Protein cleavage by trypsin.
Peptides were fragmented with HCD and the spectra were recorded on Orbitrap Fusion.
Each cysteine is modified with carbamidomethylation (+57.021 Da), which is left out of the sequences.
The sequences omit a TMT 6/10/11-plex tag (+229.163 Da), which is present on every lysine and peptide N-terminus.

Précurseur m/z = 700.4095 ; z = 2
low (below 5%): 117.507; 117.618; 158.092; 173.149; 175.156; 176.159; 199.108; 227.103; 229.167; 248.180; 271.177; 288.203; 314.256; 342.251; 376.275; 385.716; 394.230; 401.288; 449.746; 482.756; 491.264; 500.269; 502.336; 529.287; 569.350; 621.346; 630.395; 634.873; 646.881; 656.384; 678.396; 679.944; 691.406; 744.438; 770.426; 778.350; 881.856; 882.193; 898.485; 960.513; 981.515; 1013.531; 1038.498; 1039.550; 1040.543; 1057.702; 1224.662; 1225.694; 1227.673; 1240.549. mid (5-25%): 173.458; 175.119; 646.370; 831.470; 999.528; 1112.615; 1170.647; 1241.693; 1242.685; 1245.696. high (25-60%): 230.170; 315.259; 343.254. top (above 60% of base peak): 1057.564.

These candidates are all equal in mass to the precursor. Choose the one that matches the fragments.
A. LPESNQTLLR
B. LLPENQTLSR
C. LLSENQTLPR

The answer is LPESNQTLLR, option A. Looking at matched b and y ions, we get 18 for A, 5 for B and 5 for C.

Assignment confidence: confident, 99%
Identified fragments: 1057.564: y(9), 230.170: cleaved tag, 343.254: b(1), 315.259: a(1), 175.119: y(1), 831.470: y(7), 999.528: b(7), 1112.615: b(8), 691.406: precursor-H2O++, 1225.694: b(9), 770.426: b(5), 1040.543: y(9)-NH3, 569.350: b(3), 898.485: b(6), 960.513: y(8), 981.515: b(7)-H2O, 271.177: y(2)-NH3, 656.384: b(4), 1039.550: y(9)-H2O, 529.287: y(9)++, 227.103: internal PE, 158.092: y(1)-NH3, 288.203: y(2), 502.336: y(4), 630.395: y(5), 744.438: y(6), 199.108: internal PE-CO, 401.288: y(3)